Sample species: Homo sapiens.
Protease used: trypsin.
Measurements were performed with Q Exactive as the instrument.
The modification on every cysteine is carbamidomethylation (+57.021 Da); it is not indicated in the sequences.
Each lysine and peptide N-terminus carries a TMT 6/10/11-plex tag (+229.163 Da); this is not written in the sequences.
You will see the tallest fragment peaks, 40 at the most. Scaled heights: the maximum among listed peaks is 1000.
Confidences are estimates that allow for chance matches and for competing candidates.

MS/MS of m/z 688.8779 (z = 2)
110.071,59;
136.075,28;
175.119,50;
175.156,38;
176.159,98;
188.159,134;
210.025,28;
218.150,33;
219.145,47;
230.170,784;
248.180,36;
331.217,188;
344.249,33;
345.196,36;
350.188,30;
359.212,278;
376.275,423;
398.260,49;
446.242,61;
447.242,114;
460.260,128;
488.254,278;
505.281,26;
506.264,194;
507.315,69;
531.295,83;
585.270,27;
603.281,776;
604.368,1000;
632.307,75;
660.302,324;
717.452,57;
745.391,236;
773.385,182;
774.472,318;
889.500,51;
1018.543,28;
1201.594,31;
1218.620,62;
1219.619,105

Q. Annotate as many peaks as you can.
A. {"376.275": "y1 +K", "507.315": "y2 +M", "604.368": "y3 +P", "717.452": "y4 +I", "774.472": "y5 +G", "889.500": "y6 +N[Deamidated]", "1018.543": "y7 +E", "359.212": "b1 +E", "488.254": "b2 +E", "603.281": "b3 +N[Deamidated]", "660.302": "b4 +G", "773.385": "b5 +I", "585.270": "b3-18", "331.217": "a1", "460.260": "a2", "632.307": "a4", "745.391": "a5", "230.170": "cleaved tag"}

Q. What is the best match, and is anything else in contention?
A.
#1 EEN[Deamidated]GIPMK (prob. 99%)